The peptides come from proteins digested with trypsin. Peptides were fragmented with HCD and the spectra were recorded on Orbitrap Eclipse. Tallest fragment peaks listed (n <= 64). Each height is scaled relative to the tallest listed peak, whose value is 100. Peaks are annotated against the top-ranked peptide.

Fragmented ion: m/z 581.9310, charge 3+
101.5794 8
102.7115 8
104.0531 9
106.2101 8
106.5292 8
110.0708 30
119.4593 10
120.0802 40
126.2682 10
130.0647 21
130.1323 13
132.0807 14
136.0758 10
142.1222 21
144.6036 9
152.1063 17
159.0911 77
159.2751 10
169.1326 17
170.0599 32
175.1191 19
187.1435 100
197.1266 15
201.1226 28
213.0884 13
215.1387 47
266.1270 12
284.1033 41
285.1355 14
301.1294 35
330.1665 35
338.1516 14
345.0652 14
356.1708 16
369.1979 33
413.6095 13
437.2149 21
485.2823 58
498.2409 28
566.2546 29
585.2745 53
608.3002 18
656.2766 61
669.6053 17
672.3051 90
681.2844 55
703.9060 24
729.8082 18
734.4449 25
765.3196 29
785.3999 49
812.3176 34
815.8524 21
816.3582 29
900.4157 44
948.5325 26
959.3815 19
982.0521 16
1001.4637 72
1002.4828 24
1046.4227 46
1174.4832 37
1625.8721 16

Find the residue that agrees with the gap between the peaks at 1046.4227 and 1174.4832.
The peaks are 128.0605 apart, matching glutamine (Q) with residue mass 128.0586.

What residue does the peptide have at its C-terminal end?
Residue: aspartate (D).

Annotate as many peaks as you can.
437.2149: y3+ +FRD | 566.2546: y4+ +E | 681.2844: y5+ +D | 812.3176: y6+ +M | 959.3815: y7+ +F | 1046.4227: y8+ +S | 1174.4832: y9+ +Q | 656.2766: y10++ +H | 729.8082: y11++ +F | 765.3196: y12++ +A | 815.8524: y13++ +T | 215.1387: b2+ +LT | 785.3999: b7+ | 197.1266: b2-H2O+ | 187.1435: a2+ | 356.1708: internal-AFH | 104.0531: immonium M | 110.0708: immonium H | 120.0802: immonium F | 816.3582: y13++ isotope

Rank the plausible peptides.
- LTAFHQSFMDEFRD | firm